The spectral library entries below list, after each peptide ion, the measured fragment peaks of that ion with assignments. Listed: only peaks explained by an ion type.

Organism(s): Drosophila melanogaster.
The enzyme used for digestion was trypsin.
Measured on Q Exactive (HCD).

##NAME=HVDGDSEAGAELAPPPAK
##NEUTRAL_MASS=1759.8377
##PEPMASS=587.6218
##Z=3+
peak_mz	Intensity	annotation
101.071	20	AG-CO internal
102.055	38	imm(E)
110.072	42	imm(H)
129.066	19	AG internal
129.102	54	y1-H2O
130.087	17	y1-NH3
141.102	10	AP-CO internal
147.113	37	y1
169.097	17	AP internal
195.113	12	PP internal
201.087	12	EA internal
201.123	11	y2-NH3
209.140	10	a2
237.135	21	b2
258.108	9	EAG internal
315.203	20	y3
361.640	9	b7-H2O^2
406.167	12	b8^2
412.255	57	y4
434.677	11	b9^2
509.308	100	y5
524.204	10	b5
580.347	23	y6
611.242	10	b6
693.432	8	y7
722.273	8	b7-H2O
740.284	31	b7
811.317	9	b8
868.339	27	b9
939.376	16	b10
1068.424	25	b11
Probability correct: 0.99